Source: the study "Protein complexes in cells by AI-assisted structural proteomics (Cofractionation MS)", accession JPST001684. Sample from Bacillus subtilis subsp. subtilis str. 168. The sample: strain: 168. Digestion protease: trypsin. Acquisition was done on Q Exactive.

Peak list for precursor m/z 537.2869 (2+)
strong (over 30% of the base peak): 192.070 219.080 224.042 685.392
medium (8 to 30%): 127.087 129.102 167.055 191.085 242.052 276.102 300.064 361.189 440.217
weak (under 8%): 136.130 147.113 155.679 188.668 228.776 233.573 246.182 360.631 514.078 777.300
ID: M(ox)AGIPVNEVK
Confidence: almost certain
Modifications: oxidation on M1
Calculated monoisotopic mass: 1072.5587 Da
Precursor mass error: +0.5 ppm
Explained intensity: 44%
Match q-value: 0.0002
Observed mass: 1072.559 Da
Order not fixed by the main ion series: M1-A2, P5-E8
Fragment annotation: 147.113 y1, 246.182 y2, 685.392 y6, 219.080 b2, 276.102 b3, 129.102 y1-H2O, 191.085 a2, 440.217 internal PVNE